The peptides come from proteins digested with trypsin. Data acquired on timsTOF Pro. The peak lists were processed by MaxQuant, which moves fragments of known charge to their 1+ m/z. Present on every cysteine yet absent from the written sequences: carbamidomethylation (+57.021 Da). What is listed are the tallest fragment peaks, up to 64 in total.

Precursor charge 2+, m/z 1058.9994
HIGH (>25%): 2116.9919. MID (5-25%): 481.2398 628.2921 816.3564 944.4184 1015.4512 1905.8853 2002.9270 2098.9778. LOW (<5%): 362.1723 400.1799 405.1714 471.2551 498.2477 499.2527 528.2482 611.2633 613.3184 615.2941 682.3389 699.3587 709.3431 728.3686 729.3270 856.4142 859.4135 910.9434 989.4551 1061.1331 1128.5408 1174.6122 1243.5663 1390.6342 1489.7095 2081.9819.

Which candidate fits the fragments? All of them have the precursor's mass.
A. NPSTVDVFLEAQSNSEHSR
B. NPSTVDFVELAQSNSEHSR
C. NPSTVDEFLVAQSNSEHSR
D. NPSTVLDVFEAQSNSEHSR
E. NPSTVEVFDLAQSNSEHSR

The answer is E. Per candidate, the matched b and y ions number 11 for A, 13 for B, 11 for C, 12 for D and 17 for E.

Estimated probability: 99%
Labelled peaks:
  362.1723 int. VFD
  400.1799 b4
  471.2551 a5
  481.2398 b5-18
  499.2527 b5
  528.2482 y4
  611.2633 b6-17
  613.3184 int. PSTVEV
  615.2941 y5
  628.2921 b6
  709.3431 b7-18
  729.3270 y6
  816.3564 y7
  856.4142 b8-18
  859.4135 y15^2
  944.4184 y8
  989.4551 b9
  1015.4512 y9
  1128.5408 y10
  1243.5663 y11
  1390.6342 y12
  1489.7095 y13
  1905.8853 y17
  2002.9270 y18
  2116.9919 prec